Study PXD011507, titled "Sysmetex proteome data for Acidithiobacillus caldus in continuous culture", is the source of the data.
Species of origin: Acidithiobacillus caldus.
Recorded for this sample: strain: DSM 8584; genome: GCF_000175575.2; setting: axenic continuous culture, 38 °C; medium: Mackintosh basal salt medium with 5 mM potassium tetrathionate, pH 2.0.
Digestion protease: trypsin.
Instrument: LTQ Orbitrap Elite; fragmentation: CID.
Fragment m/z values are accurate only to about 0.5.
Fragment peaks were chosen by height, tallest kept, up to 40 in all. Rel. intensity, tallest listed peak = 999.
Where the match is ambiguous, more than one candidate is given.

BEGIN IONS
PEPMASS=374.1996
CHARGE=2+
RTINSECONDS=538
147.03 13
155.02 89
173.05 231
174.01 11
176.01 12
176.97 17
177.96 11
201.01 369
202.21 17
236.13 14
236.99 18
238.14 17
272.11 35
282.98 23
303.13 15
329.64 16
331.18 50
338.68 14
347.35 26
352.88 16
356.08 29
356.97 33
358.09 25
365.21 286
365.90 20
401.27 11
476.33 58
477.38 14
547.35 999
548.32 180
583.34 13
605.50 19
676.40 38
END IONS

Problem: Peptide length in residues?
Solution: The peptide is 7 residues long.

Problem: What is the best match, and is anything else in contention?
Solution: AEAESIK [confident, 98%]

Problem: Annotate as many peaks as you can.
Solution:
347.35  y3
476.33  y4
547.35  y5
676.40  y6
201.01  b2
272.11  b3
173.05  a2
365.21  p-H2O^2
477.38  y4 M+1
548.32  y5 M+1

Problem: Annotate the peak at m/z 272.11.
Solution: That peak, m/z 272.11, is b3: the first 3 residues (AEA), charge 1+.

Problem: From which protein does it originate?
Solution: Large ribosomal subunit protein bL12 (rplL, A0A1E7YXN8), residues 110 to 116.

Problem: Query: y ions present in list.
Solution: y3, y4, y5 and y6.